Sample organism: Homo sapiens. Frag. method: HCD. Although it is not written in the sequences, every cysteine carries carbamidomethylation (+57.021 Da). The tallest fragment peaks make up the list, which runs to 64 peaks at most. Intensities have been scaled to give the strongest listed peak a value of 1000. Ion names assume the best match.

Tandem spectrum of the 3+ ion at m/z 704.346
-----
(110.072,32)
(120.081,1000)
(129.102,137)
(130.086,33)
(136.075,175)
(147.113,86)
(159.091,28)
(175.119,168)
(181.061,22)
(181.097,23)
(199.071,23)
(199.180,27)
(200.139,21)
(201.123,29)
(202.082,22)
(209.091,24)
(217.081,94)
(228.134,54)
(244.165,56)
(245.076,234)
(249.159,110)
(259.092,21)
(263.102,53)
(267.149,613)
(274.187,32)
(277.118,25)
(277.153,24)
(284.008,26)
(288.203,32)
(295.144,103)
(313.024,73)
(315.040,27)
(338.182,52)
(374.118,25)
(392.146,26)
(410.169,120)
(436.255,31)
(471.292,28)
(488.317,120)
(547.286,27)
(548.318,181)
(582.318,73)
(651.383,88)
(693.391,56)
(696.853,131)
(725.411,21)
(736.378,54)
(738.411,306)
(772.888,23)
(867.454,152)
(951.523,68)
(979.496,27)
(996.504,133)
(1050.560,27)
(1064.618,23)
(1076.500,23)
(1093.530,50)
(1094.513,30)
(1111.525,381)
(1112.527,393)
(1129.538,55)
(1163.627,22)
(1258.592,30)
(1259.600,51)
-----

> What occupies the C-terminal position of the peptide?
It is arginine (R).

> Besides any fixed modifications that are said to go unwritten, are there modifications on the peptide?
No, none.

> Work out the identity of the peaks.
175.12	y1
288.20	y2
488.32	y4
651.38	y5
738.41	y6
867.45	y7
996.50	y8
1111.53	y9
1258.59	y10
471.29	y4-NH3
199.07	int ES-H2O
201.12	int SL
217.08	int ES
245.08	int DE
259.09	int EE
263.10	int FD
267.15	int FF-CO
295.14	int FF
374.12	int DEE
392.15	int FDE
410.17	int FFD
120.08	immonium F
136.08	immonium Y
1112.53	y9 13C

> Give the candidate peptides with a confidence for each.
GTYEVRFFDEESYSLLR, 90%

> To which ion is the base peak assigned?
m/z 120.081 is labelled immonium F, which refers to the immonium ion of phenylalanine.

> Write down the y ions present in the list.
y1, y2, y4, y5, y6, y7, y8, y9 and y10.

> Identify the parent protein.
Translocon-associated protein subunit delta (SSR4, P51571), residues 100 to 116.